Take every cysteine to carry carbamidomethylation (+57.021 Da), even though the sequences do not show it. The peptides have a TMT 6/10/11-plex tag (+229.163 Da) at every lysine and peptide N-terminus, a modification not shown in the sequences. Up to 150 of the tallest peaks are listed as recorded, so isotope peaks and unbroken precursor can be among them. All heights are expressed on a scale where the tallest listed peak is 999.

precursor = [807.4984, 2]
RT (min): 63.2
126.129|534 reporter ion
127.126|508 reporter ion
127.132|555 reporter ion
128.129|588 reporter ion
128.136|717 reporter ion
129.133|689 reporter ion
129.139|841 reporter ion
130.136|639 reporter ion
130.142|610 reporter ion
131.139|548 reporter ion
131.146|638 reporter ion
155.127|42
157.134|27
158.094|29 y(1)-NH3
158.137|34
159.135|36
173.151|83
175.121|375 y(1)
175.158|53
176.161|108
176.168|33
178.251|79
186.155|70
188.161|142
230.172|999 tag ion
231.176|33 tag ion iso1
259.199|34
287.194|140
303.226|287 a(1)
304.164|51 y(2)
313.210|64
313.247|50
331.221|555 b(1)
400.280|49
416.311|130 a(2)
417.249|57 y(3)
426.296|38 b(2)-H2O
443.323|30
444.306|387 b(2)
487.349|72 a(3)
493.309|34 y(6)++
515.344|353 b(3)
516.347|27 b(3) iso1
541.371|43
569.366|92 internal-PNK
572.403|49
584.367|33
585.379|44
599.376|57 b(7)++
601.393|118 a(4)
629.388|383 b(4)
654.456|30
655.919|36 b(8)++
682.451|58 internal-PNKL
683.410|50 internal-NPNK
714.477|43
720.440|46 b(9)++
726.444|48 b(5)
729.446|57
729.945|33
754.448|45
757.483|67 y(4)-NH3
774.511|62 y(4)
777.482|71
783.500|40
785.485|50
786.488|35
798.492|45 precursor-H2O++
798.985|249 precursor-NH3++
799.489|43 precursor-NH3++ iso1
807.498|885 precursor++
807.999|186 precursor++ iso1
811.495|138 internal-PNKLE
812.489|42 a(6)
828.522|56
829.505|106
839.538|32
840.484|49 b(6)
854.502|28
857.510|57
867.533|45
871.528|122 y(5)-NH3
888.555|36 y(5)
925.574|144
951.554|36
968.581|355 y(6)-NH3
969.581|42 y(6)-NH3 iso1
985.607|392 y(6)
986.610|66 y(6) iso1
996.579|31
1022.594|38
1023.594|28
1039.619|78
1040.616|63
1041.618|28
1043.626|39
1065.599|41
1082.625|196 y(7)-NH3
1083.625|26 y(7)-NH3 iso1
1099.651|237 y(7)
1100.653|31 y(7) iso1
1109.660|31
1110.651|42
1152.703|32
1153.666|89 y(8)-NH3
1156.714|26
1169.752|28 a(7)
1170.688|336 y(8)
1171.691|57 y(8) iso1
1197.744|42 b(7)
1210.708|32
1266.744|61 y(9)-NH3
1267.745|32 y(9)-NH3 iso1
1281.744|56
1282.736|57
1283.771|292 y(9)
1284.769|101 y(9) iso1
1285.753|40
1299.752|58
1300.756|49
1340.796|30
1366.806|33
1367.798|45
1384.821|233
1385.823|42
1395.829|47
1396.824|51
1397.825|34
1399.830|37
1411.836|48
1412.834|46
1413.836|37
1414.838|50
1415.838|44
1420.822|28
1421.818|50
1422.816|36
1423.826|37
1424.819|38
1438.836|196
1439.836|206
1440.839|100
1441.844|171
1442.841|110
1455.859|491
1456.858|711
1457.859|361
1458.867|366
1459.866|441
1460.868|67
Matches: {"TLANPNKLER": "99%"}
Modifications: only the fixed ones; Molecular formula: C65[13C]8H126N18[15N]2O20; Error: +9.7 ppm; Protein match: Glycolate oxidase iron-sulfur subunit (Dhaf_4384, B8FVI7); Location: 109-118; Neutral mass: 1612.982 Da; Order taken from the database: none

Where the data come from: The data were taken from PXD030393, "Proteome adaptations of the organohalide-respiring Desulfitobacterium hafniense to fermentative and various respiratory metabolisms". Organism of origin: Desulfitobacterium hafniense DCB-2. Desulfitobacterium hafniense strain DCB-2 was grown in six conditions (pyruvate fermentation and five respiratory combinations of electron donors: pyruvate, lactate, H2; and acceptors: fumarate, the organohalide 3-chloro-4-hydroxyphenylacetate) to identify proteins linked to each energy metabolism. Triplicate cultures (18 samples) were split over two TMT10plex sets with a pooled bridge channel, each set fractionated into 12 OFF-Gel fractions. Enzyme used for proteolysis: trypsin. For these measurements the instrument was Orbitrap Fusion Lumos and fragmentation was done by HCD.